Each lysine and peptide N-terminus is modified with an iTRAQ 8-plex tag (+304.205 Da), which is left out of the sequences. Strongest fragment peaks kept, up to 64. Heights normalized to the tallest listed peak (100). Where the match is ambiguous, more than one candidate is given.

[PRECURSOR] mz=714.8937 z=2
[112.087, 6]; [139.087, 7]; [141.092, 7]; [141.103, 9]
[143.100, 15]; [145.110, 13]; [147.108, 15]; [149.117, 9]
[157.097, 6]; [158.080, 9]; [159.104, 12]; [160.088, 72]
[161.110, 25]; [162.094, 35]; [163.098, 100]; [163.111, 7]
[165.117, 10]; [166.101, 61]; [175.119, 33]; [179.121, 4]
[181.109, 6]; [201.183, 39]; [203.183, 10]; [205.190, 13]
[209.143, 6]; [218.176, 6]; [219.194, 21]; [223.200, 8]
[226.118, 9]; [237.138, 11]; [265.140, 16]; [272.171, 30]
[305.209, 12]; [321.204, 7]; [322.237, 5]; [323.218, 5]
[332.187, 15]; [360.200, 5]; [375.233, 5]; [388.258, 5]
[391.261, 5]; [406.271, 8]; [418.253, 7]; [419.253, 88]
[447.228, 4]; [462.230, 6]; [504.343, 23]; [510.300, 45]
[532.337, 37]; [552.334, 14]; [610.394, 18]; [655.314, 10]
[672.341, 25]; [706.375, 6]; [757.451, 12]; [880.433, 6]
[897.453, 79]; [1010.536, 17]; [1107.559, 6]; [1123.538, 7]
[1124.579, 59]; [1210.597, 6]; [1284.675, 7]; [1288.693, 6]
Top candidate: NLPQPQSGQR
Reliability: high
Chemical formula: C53[13C]7H101N20[15N]O19; Precursor mass error: -4.1 ppm; Matched intensity: 30%; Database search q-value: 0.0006; Order not shown by the fragments: P3-Q4, P5-Q6, G8-Q9
Assignments: [(419.253, "b1"), (897.453, "y8"), (532.337, "b2"), (175.119, "y1"), (672.341, "y6"), (504.343, "a2"), (1010.536, "y9"), (757.451, "b4"), (655.314, "y6-NH3"), (880.433, "y8-NH3"), (706.375, "prec-NH3^2"), (112.087, "imm R-NH3"), (360.200, "y3"), (391.261, "a1"), (447.228, "y4")]

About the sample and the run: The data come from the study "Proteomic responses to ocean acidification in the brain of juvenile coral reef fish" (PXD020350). Sampled organism(s): Acanthochromis polyacanthus. The sample: material: whole brain; time: juvenile, 5 weeks old; extract: protein, tryptic peptides, SCX fractionated; mixed channels: control and elevated CO2 (short-term, long-term, inter-generational) for sensitive and tolerant parental phenotypes. The protein sample was treated with trypsin for digestion. Data acquired on Q Exactive HF.